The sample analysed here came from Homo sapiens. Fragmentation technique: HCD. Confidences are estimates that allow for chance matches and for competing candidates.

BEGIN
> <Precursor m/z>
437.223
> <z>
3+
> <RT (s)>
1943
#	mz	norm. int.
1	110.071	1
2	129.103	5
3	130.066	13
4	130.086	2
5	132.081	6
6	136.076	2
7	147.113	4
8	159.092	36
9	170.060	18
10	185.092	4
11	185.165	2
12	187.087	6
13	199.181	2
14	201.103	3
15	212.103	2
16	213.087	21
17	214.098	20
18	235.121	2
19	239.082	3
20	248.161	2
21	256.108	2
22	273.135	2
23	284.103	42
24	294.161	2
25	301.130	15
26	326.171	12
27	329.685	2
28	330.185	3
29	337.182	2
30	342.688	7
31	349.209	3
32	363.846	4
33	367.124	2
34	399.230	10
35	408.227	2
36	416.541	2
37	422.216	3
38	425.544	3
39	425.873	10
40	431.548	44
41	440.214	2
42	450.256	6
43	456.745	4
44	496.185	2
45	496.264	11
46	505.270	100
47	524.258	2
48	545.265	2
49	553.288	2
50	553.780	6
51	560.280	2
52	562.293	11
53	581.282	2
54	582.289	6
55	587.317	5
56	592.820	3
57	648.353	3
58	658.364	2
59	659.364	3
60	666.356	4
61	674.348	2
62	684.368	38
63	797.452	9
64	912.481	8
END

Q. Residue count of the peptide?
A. Residue count: 11.

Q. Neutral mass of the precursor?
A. The calculation (m/z − 1.00728) × 3 returns 1308.647 Da.

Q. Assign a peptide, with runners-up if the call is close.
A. WNPDLPHTTTK
P(correct): 0.99

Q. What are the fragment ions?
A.
m/z 147.113: y1
m/z 248.161: y2
m/z 349.209: y3
m/z 450.256: y4
m/z 587.317: y5
m/z 294.161: y5^2
m/z 684.368: y6
m/z 342.688: y6^2
m/z 797.452: y7
m/z 399.230: y7^2
m/z 912.481: y8
m/z 456.745: y8^2
m/z 505.270: y9^2
m/z 337.182: y9^3
m/z 562.293: y10^2
m/z 301.130: b2
m/z 129.103: y1-H2O
m/z 130.086: y1-NH3
m/z 666.356: y6-H2O
m/z 496.264: y9-H2O^2
m/z 553.288: y10-H2O^2
m/z 553.780: y10-NH3^2
m/z 284.103: b2-NH3
m/z 496.185: b4-NH3
m/z 273.135: a2
m/z 431.548: parent-NH3^3
m/z 185.092: int(PD-CO)
m/z 212.103: int(NP)
m/z 213.087: int(PD)
m/z 235.121: int(PH)
m/z 326.171: int(PDL)
m/z 440.214: int(NPDL)
m/z 560.280: int(PDLPH)
m/z 110.071: immonium H
m/z 159.092: immonium W